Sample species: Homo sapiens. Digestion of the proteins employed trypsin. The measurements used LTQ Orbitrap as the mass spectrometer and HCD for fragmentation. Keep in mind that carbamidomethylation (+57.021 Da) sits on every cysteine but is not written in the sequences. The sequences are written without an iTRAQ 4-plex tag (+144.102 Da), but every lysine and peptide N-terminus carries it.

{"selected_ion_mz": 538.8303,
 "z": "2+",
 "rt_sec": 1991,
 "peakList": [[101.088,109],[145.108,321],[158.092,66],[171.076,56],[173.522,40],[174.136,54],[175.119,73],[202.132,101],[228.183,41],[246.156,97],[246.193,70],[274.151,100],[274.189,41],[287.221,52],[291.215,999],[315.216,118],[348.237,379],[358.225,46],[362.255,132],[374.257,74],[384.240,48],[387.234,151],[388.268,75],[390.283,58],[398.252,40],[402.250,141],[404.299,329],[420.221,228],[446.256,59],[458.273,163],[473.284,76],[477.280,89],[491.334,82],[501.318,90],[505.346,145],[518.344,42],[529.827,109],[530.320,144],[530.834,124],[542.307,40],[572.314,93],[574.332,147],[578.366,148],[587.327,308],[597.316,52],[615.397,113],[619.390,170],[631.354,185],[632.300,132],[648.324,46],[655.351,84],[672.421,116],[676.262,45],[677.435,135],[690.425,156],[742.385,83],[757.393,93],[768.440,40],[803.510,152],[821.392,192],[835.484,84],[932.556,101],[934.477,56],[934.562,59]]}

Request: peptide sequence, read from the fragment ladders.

The 2+ precursor ion, m/z 538.8303, has neutral mass 1075.646 Da.

y fragments, read from the C-terminus, starting with one water and one proton (19.018):
y1 291.215: +272.197 = K(+144.10)
y2 404.299: +113.084 = L/I
y3 505.346: +101.047 = T
y4 619.390: +114.044 = N
y5 690.425: +71.035 = A
y6 803.510: +113.085 = L/I
From the last y ion to the whole peptide (MH+): 273.14 = E with the terminal +144.10

b ions in order from the N-terminus, measured from a proton (1.007):
b1 274.151: +273.144 = E with the terminal +144.10
b2 387.234: +113.083 = L/I
b3 458.273: +71.039 = A
b4 572.314: +114.041 = N
Subtracting water and the last b ion from MH+: 486.33 = residues left unassigned

Answer: the peptide is ELANTIK, with calculated mass 1075.648 Da. The mass differences alone cannot distinguish L from I.

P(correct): 99%
Ions assigned: 145.108 whole tag; 246.156 a(1); 274.151 b(1); 274.189 y(1)-17; 291.215 y(1); 387.234 b(2); 404.299 y(2); 458.273 b(3); 505.346 y(3); 529.827 prec-18^2+; 530.320 prec-17^2+; 572.314 b(4); 619.390 y(4); 655.351 b(5)-18; 672.421 y(5)-18; 690.425 y(5); 768.440 b(6)-18; 803.510 y(6)